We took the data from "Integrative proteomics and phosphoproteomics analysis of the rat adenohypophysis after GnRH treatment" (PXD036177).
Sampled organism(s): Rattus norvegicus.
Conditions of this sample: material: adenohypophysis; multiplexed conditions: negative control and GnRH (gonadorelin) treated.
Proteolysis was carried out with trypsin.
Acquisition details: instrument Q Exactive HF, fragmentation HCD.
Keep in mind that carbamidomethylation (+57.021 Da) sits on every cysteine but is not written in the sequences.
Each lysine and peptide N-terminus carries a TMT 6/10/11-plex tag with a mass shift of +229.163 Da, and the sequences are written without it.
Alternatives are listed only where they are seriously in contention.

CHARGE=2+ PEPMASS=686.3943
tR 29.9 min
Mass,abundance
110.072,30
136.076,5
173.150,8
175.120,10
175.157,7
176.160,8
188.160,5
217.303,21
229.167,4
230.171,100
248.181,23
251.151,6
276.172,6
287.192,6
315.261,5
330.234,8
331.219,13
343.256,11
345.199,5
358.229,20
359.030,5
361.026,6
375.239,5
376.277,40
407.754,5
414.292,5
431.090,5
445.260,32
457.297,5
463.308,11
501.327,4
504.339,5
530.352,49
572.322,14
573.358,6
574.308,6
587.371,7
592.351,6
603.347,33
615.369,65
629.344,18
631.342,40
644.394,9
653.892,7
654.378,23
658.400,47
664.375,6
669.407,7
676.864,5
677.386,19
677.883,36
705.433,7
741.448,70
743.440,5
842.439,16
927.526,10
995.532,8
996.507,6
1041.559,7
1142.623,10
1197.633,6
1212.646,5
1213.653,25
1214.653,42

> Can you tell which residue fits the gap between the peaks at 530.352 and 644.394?
Here the gap is 114.042, a match for asparagine (N) with its residue mass of 114.043.

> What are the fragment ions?
376.277 y1 +K; 530.352 y3 +PG; 644.394 y4 +N; 741.448 y5 +P; 927.526 y6 +W; 331.219 b1 +T; 445.260 b2 +N; 631.342 b3 +W; 842.439 b5 +PN; 996.507 b7 +PG; 603.347 a3; 677.386 p-18^2+; 677.883 p-17^2+; 230.171 intact tag

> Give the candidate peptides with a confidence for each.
{"TNWPNPGK": 0.99}

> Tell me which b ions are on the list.
b1, b2, b3, b5 and b7.